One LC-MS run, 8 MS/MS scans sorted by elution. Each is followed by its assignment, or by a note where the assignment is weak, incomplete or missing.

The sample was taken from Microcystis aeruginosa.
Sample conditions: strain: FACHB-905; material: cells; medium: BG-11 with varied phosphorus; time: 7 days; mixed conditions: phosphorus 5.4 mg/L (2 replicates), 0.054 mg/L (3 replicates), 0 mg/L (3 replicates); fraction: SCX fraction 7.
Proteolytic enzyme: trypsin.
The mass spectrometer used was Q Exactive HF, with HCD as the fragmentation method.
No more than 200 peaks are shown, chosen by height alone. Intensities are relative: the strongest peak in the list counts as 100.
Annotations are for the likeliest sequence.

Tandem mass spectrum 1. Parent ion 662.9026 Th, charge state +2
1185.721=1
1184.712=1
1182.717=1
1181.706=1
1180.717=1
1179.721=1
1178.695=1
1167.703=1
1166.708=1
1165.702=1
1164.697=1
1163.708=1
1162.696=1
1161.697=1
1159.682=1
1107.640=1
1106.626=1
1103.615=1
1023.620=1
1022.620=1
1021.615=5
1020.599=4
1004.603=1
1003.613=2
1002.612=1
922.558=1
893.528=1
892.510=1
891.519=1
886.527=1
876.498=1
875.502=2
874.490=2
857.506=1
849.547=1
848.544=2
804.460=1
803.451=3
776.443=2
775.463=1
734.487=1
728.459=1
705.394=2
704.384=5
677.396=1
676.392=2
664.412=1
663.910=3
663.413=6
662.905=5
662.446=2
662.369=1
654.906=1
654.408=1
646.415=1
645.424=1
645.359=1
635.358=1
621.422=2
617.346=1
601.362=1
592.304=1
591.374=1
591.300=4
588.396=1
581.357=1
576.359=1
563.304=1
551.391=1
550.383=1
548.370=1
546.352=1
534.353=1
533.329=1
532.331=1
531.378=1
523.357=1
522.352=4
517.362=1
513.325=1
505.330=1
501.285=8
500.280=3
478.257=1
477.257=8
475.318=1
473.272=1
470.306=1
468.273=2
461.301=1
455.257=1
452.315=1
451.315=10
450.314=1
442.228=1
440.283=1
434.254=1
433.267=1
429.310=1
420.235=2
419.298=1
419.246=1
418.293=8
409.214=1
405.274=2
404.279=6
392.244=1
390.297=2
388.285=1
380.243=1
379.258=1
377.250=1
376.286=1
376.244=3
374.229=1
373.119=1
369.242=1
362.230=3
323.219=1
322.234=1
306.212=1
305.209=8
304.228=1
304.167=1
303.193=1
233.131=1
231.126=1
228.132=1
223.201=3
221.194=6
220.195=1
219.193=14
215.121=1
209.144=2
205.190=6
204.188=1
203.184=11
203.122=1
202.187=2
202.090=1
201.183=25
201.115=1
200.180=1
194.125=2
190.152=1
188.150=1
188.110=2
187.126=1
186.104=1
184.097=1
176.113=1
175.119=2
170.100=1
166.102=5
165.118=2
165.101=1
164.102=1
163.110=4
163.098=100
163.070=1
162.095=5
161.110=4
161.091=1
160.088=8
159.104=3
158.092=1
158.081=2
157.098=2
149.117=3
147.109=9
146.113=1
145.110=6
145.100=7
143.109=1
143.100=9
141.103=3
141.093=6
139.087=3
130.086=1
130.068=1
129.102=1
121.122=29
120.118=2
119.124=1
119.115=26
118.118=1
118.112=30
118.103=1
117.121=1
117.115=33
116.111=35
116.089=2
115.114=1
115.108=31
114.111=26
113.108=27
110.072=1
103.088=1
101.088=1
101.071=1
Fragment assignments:
451.315,y1
522.352,y2
621.422,y3
848.544,y5
362.230,b1
477.257,b2
591.300,b3
704.384,b4
803.451,b5
874.490,b6
505.330,y2-NH3
563.304,a3
676.392,a4
662.905,precursor²⁺
305.209,intact tag
113.108,reporter
114.111,reporter
115.108,reporter
115.114,reporter
116.111,reporter
117.115,reporter
117.121,reporter
118.103,reporter
118.112,reporter
118.118,reporter
119.115,reporter
120.118,reporter
121.122,reporter
306.212,intact tag M+1
452.315,y1 M+1
478.257,b2 M+1
523.357,y2 M+1
592.304,b3 M+1
663.413,precursor²⁺ M+1
663.910,precursor²⁺ M+2
664.412,precursor²⁺ M+3
677.396,a4 M+1
705.394,b4 M+1
804.460,b5 M+1
849.547,y5 M+1
Proposed peptides:
1. (itraq8)-GDNLVAK(itraq8) 0.75
Precursor neutral mass: 1323.791 Da

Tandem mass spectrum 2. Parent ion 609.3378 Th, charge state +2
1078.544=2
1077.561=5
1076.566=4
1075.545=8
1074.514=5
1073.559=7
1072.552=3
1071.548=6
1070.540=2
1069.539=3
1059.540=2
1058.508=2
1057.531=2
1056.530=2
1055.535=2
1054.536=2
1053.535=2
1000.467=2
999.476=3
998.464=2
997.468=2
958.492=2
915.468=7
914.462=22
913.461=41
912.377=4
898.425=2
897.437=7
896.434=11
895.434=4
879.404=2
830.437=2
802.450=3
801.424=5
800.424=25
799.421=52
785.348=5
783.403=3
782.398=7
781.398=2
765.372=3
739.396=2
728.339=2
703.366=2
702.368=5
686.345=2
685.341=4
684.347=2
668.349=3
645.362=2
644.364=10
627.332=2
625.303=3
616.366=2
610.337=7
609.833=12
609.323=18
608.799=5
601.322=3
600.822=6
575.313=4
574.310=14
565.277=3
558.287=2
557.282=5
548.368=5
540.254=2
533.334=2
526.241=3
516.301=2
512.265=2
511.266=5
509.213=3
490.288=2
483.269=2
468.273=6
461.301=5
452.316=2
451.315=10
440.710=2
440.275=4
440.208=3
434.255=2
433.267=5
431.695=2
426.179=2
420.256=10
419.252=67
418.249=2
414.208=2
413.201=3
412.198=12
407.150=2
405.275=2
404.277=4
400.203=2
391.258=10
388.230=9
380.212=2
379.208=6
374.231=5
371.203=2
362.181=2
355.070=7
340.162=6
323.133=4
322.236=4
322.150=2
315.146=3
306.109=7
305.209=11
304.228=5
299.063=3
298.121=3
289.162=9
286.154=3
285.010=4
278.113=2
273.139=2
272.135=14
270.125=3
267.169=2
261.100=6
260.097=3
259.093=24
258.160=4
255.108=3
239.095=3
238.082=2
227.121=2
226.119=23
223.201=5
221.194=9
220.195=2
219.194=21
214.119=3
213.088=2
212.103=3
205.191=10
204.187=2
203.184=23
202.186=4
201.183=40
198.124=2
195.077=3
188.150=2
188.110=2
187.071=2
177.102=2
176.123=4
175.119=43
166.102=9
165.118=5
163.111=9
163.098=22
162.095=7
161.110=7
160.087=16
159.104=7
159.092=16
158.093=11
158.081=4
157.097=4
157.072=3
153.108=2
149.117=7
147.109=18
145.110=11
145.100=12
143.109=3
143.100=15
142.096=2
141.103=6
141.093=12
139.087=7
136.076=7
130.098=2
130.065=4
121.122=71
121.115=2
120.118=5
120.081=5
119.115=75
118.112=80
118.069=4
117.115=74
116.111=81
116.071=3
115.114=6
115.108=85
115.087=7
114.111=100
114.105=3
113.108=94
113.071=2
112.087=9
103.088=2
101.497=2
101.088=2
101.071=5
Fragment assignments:
175.119,y1
289.162,y2
388.230,y3
574.310,y4
702.368,y5
799.421,y6
419.252,b1
644.364,b3
158.093,y1-NH3
272.135,y2-NH3
371.203,y3-NH3
557.282,y4-NH3
685.341,y5-NH3
782.398,y6-NH3
391.258,a1
616.366,a3
600.822,precursor-NH3²⁺
412.198,PQW internal
511.266,PQWV internal
101.071,immonium Q
112.087,immonium R-NH3
159.092,immonium W
113.108,reporter
114.105,reporter
114.111,reporter
115.108,reporter
115.114,reporter
116.111,reporter
117.115,reporter
118.112,reporter
119.115,reporter
120.118,reporter
121.115,reporter
121.122,reporter
176.123,y1 M+1
273.139,y2-NH3 M+1
413.201,PQW internal M+1
420.256,b1 M+1
512.265,PQWV internal M+1
558.287,y4-NH3 M+1
575.313,y4 M+1
601.322,precursor-NH3²⁺ M+1
645.362,b3 M+1
686.345,y5-NH3 M+1
703.366,y5 M+1
783.403,y6-NH3 M+1
800.424,y6 M+1
801.424,y6 M+2
Proposed peptides:
1. (itraq8)-NPQWVNR 0.95
Calculated mass: 1216.6620 Da
Precursor neutral mass: 1216.661 Da
Residues whose order the peaks leave open: none

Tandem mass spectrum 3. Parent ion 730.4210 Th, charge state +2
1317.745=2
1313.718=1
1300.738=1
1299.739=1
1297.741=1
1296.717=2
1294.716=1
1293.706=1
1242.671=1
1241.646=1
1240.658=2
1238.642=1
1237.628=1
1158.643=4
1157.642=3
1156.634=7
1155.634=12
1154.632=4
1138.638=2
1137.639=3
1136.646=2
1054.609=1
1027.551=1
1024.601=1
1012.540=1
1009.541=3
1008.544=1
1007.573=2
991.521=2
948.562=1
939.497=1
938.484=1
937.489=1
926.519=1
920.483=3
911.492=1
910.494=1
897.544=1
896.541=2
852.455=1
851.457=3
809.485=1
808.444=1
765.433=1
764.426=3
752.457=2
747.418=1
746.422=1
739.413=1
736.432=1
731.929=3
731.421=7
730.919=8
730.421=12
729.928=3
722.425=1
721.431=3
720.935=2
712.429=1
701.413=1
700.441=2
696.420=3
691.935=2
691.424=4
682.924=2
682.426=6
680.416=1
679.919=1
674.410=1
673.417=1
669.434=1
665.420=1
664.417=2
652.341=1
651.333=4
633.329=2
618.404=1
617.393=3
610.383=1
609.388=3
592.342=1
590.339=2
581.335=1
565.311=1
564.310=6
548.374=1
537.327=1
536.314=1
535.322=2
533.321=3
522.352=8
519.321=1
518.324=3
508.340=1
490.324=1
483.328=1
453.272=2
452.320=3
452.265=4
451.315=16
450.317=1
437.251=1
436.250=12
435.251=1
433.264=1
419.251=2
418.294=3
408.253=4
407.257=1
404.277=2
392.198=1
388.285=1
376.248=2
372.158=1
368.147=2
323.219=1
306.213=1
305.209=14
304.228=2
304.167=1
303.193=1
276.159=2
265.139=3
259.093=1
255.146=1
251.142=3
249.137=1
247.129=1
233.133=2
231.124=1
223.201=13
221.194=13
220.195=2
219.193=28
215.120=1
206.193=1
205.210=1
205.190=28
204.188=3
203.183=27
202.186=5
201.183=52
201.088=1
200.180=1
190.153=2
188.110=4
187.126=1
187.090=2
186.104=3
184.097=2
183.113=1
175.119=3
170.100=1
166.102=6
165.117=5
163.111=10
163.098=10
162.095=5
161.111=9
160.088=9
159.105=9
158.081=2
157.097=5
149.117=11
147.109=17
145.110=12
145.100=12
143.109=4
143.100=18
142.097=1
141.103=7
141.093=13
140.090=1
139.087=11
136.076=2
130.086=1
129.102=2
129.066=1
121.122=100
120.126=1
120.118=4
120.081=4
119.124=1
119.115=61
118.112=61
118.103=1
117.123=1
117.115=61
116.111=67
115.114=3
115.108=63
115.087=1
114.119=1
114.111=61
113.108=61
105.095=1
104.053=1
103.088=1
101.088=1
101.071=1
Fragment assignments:
451.315,y1
522.352,y2
609.388,y3
696.420,y4
809.485,y5
896.541,y6
1024.601,y7
436.250,b1
564.310,b2
651.333,b3
764.426,b4
851.457,b5
1009.541,b7
1007.573,y7-NH3
633.329,b3-H2O
746.422,b4-H2O
920.483,b6-H2O
991.521,b7-H2O
408.253,a1
536.314,a2
736.432,a4
721.431,precursor-H2O²⁺
730.421,precursor²⁺
101.071,immonium Q
104.053,immonium M
113.108,reporter
114.111,reporter
114.119,reporter
115.108,reporter
115.114,reporter
116.111,reporter
117.115,reporter
118.103,reporter
118.112,reporter
119.115,reporter
120.118,reporter
121.122,reporter
437.251,b1 M+1
452.320,y1 M+1
565.311,b2 M+1
652.341,b3 M+1
730.919,precursor²⁺ M+1
731.421,precursor²⁺ M+2
765.433,b4 M+1
852.455,b5 M+1
897.544,y6 M+1
Proposed peptides:
1. (itraq8)-MQSLSSAK(itraq8) 0.90
Calculated mass: 1458.8326 Da
Precursor neutral mass: 1458.827 Da
Residues whose order the peaks leave open: none

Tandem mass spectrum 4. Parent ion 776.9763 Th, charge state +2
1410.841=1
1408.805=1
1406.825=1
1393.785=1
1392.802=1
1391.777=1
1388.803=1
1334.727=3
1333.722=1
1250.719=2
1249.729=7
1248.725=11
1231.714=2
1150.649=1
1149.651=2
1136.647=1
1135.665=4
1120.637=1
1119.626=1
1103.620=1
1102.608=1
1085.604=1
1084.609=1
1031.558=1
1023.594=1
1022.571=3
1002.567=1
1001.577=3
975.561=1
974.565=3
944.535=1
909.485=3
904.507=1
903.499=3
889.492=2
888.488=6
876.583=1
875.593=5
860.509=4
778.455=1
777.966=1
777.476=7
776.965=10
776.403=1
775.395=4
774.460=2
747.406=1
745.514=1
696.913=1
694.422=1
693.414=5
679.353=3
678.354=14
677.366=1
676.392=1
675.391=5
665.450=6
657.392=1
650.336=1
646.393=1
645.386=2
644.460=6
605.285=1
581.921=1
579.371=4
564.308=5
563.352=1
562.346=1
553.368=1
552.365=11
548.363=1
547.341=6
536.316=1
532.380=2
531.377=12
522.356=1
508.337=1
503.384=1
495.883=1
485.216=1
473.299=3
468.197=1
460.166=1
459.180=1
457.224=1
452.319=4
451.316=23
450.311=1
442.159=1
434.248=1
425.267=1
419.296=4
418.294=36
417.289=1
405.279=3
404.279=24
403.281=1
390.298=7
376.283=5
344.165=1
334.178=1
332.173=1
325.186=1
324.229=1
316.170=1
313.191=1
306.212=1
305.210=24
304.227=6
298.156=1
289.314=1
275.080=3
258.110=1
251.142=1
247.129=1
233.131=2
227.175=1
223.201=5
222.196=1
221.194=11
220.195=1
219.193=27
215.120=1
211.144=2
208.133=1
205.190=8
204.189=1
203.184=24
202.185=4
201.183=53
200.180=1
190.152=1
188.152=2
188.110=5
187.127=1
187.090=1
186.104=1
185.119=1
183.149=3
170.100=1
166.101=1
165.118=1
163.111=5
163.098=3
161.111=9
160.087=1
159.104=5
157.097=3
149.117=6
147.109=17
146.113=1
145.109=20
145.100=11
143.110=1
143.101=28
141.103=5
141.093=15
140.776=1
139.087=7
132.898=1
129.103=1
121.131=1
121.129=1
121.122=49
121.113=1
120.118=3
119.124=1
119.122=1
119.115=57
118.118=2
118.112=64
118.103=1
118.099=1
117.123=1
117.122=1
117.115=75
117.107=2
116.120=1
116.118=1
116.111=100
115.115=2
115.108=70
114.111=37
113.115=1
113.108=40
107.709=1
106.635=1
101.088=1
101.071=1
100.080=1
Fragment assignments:
451.316,y1
579.371,y2
693.414,y3
909.485,y5
1022.571,y6
1135.665,y7
418.294,b1
531.377,b2
644.460,b3
745.514,b4
974.565,b6
562.346,y2-NH3
1084.609,b7-H2O
1085.604,b7-NH3
390.298,a1
503.384,a2
101.071,immonium Q
305.210,intact tag
113.108,reporter
113.115,reporter
114.111,reporter
115.108,reporter
115.115,reporter
116.111,reporter
116.118,reporter
116.120,reporter
117.107,reporter
117.115,reporter
117.122,reporter
118.103,reporter
118.112,reporter
118.118,reporter
119.115,reporter
119.122,reporter
120.118,reporter
121.113,reporter
121.122,reporter
306.212,intact tag M+1
419.296,b1 M+1
452.319,y1 M+1
532.380,b2 M+1
694.422,y3 M+1
975.561,b6 M+1
Proposed peptides:
1. (itraq8)-IILTDNQK(itraq8) 0.80
Precursor neutral mass: 1551.938 Da

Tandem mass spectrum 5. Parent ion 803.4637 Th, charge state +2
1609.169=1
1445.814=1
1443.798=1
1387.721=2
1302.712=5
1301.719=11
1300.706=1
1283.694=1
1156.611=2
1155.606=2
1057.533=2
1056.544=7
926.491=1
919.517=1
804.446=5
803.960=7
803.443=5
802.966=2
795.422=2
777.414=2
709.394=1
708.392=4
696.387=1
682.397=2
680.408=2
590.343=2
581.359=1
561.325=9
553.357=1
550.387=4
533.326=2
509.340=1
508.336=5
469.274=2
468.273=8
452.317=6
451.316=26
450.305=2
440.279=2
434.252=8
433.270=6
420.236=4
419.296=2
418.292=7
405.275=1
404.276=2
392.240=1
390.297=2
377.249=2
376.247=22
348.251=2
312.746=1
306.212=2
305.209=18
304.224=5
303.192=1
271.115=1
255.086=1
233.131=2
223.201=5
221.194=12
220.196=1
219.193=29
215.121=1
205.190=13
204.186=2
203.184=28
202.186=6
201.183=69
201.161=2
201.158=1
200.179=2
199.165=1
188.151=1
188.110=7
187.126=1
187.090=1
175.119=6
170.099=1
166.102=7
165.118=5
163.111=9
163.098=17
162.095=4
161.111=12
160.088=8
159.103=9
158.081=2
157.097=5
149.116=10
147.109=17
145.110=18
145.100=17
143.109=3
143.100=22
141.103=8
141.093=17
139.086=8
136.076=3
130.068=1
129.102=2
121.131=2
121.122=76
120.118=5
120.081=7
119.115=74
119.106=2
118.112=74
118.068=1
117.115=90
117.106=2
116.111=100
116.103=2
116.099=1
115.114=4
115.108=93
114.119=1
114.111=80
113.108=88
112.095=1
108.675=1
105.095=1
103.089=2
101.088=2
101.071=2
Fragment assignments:
451.316,y1
550.387,y2
376.247,b1
433.270,b2
561.325,b3
708.392,b4
795.422,b5
1056.544,b7
1155.606,b8
1156.611,y7-NH3
777.414,b5-H2O
348.251,a1
533.326,a3
101.071,immonium Q
305.209,intact tag
113.108,reporter
114.111,reporter
114.119,reporter
115.108,reporter
115.114,reporter
116.103,reporter
116.111,reporter
117.106,reporter
117.115,reporter
118.112,reporter
119.106,reporter
119.115,reporter
120.118,reporter
121.122,reporter
306.212,intact tag M+1
377.249,b1 M+1
452.317,y1 M+1
709.394,b4 M+1
Proposed peptides:
1. (itraq8)-AGQFSFNVK(itraq8) 0.85
Calculated mass: 1604.9136 Da
Precursor neutral mass: 1604.913 Da
Residues whose order the peaks leave open: F6-N7

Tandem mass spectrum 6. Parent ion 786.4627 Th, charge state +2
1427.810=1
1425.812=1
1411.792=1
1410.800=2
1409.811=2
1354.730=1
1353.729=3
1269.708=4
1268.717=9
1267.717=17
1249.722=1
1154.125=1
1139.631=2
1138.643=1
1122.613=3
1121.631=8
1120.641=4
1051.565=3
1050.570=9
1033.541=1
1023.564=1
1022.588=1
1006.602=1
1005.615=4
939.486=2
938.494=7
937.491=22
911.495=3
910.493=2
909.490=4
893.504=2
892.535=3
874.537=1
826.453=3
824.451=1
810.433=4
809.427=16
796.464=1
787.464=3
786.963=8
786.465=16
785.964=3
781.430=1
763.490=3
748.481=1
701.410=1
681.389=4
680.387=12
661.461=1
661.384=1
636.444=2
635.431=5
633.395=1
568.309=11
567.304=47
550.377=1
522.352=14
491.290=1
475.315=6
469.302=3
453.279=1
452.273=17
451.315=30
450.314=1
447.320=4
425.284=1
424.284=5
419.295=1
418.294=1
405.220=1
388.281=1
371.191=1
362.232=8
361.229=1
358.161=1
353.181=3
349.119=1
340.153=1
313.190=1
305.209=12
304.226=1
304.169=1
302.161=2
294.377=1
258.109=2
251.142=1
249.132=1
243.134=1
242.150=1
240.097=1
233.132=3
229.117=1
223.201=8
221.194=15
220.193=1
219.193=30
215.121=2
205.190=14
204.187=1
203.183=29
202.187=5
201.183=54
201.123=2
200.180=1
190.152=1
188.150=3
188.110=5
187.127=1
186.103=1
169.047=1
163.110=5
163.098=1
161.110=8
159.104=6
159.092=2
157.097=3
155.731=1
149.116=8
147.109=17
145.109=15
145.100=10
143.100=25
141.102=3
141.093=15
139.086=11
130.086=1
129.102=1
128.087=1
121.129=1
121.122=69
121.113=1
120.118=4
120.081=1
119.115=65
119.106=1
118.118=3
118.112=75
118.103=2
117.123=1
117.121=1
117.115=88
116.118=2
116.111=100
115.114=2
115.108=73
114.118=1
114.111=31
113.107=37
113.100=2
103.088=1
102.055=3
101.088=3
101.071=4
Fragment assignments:
451.315,y1
522.352,y2
635.431,y3
763.490,y4
892.535,y5
1005.615,y6
1120.641,y7
452.273,b1
567.304,b2
680.387,b3
809.427,b4
937.491,b5
1050.570,b6
1033.541,b6-NH3
424.284,a1
781.430,a4
909.490,a5
786.465,precursor²⁺
353.181,LEQ-H2O internal
358.161,DLE internal
371.191,LEQ internal
101.071,immonium Q
102.055,immonium E
305.209,intact tag
113.107,reporter
114.111,reporter
114.118,reporter
115.108,reporter
115.114,reporter
116.111,reporter
116.118,reporter
117.115,reporter
117.121,reporter
118.103,reporter
118.112,reporter
118.118,reporter
119.106,reporter
119.115,reporter
120.118,reporter
121.113,reporter
121.122,reporter
425.284,a1 M+1
453.279,b1 M+1
568.309,b2 M+1
681.389,b3 M+1
786.963,precursor²⁺ M+1
787.464,precursor²⁺ M+2
810.433,b4 M+1
910.493,a5 M+1
938.494,b5 M+1
1051.565,b6 M+1
Proposed peptides:
1. (itraq8)-FDLEQLAK(itraq8) 0.99
Calculated mass: 1570.9180 Da
Precursor neutral mass: 1570.911 Da
Residues whose order the peaks leave open: none

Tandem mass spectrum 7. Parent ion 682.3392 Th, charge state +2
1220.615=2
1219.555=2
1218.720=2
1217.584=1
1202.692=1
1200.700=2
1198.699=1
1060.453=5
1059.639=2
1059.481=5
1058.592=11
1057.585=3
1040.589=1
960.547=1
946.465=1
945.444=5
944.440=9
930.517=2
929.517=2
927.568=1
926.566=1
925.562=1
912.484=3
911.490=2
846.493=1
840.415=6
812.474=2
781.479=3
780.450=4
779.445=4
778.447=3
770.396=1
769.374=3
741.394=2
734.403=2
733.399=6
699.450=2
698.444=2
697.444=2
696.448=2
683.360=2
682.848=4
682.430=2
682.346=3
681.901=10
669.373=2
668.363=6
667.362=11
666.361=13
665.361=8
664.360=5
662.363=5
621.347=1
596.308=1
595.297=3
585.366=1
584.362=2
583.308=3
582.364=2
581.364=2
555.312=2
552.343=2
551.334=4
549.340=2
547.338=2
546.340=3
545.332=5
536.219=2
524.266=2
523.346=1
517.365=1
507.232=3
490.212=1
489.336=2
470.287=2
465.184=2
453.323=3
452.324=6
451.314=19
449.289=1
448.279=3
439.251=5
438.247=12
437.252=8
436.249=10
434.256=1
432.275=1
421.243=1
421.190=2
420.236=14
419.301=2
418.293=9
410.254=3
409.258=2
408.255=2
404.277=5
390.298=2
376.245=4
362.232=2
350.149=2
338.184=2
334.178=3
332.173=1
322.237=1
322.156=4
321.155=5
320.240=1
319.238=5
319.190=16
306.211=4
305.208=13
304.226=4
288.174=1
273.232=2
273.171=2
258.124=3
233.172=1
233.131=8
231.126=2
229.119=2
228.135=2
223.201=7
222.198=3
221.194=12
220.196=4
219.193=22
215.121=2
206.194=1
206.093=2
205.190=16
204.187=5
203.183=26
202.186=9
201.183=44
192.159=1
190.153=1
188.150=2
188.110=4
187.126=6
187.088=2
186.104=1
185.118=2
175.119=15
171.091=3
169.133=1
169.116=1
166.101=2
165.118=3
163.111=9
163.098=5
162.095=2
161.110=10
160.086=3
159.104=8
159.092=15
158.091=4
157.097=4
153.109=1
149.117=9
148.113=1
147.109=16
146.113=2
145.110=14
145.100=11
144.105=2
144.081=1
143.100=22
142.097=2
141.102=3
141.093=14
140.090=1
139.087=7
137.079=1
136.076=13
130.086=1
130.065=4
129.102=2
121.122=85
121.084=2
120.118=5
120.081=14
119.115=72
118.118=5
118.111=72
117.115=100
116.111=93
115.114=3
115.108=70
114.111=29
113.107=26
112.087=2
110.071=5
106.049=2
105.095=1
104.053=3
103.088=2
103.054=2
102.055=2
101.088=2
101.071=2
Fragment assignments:
175.119,y1
338.184,y2
524.266,y3
595.297,y4
944.440,y6
420.236,b1
583.308,b2
769.374,b3
840.415,b4
158.091,y1-NH3
321.155,y2-NH3
507.232,y3-NH3
555.312,a2
741.394,a3
112.087,immonium R-NH3
136.076,immonium Y
159.092,immonium W
113.107,reporter
114.111,reporter
115.108,reporter
115.114,reporter
116.111,reporter
117.115,reporter
118.111,reporter
118.118,reporter
119.115,reporter
120.118,reporter
121.122,reporter
137.079,immonium Y M+1
421.243,b1 M+1
945.444,y6 M+1
Proposed peptides:
1. (itraq8)-DYWAWYR 0.40
Precursor neutral mass: 1362.664 Da

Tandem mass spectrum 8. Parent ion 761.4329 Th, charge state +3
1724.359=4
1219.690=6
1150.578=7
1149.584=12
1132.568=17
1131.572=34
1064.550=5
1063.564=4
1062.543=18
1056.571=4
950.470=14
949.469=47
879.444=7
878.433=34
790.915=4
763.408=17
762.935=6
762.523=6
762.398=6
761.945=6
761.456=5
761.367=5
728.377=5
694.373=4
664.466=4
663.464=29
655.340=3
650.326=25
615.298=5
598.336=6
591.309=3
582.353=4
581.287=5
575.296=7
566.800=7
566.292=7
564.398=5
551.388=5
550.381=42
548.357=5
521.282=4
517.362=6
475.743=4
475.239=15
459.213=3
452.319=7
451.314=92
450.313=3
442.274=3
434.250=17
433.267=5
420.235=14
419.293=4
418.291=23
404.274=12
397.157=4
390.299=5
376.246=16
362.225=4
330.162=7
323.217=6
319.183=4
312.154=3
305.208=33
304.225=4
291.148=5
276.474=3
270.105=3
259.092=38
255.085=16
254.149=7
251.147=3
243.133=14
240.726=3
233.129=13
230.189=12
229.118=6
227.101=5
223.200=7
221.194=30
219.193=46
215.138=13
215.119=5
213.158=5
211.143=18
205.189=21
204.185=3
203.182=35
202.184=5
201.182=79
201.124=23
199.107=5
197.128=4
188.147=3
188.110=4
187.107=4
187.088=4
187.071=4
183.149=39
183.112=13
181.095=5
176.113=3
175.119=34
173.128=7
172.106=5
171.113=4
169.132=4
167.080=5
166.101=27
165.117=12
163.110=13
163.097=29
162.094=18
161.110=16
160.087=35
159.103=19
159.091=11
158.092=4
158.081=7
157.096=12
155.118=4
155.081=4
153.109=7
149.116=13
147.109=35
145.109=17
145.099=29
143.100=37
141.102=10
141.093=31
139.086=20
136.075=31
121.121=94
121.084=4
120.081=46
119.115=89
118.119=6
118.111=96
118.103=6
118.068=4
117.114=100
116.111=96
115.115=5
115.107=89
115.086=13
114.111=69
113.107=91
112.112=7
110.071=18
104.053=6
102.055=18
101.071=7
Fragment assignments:
451.314,y1
550.381,y2
663.464,y3
420.235,b1
521.282,b2
650.326,b3
763.408,b4
878.433,b5
949.469,b6
1062.543,b7
1149.584,b8
1131.572,b8-H2O
312.154,SLE-H2O internal
330.162,SLE internal
102.055,immonium E
305.208,intact tag
113.107,reporter
114.111,reporter
115.107,reporter
115.115,reporter
116.111,reporter
117.114,reporter
118.103,reporter
118.111,reporter
118.119,reporter
119.115,reporter
121.121,reporter
452.319,y1 M+1
551.388,y2 M+1
664.466,y3 M+1
879.444,b5 M+1
950.470,b6 M+1
1132.568,b8-H2O M+1
1150.578,b8 M+1
Proposed peptides:
1. (itraq8)-DTELDALSLEEVIVK(itraq8) 0.99
Calculated mass: 2281.2878 Da
Precursor neutral mass: 2281.277 Da
Residues whose order the peaks leave open: L9-V12